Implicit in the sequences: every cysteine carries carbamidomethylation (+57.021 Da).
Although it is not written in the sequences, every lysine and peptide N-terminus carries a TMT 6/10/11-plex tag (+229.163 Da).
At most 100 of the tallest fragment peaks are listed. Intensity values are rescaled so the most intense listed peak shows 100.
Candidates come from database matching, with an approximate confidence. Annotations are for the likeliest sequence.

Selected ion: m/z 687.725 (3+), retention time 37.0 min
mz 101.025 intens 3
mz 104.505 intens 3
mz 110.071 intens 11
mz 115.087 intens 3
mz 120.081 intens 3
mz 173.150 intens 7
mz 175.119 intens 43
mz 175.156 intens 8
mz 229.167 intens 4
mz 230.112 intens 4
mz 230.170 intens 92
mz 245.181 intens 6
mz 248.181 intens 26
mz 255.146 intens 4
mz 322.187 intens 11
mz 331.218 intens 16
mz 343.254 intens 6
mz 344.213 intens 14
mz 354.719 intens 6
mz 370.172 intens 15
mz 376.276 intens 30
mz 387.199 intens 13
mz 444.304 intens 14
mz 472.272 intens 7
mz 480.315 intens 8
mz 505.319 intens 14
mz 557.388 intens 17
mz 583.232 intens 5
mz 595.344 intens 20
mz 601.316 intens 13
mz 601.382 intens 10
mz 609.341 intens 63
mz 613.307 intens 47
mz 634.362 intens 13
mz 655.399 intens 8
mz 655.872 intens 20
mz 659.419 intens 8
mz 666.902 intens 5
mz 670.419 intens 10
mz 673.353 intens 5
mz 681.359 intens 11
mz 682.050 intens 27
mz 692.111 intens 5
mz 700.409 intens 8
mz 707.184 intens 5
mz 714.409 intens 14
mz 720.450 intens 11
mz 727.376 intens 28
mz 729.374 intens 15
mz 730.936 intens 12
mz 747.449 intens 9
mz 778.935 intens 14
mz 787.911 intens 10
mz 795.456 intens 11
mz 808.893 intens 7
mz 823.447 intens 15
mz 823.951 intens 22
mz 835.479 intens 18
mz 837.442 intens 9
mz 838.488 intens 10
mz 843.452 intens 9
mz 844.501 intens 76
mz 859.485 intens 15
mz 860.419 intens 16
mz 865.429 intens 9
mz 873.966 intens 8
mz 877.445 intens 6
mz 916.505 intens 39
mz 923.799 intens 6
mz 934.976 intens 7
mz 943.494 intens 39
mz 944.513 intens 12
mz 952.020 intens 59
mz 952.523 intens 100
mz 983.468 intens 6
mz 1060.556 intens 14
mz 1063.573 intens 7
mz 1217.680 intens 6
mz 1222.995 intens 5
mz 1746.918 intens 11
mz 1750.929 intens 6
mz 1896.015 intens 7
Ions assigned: {"y1": 376.276, "y2": 505.319, "y3": 634.362, "y4": 747.449, "y5": 844.501, "y6^2": 601.382, "y7^2": 666.902, "y8^2": 730.936, "y9^2": 795.456, "y10^2": 859.485, "b1": 344.213, "b2": 472.272, "b3": 601.316, "b4": 729.374, "b5": 860.419, "b6": 1217.680, "b6^2": 609.341, "b8^2": 714.409, "b9^2": 778.935, "b10^2": 843.452, "precursor-NH3^3": 682.050, "tag ion": 230.170}
Call: NQEQMKPLEEK (prob. 99%)
Monoisotopic mass: 2060.1545 Da
Bonds covered: 10 of 10
Taxon: Felis catus
Observed mass: 2060.153 Da

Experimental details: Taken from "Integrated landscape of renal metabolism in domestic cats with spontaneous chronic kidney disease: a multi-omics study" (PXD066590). The sample was taken from Felis catus. Digestion of the proteins employed trypsin. Analysis was carried out on Orbitrap Fusion Lumos.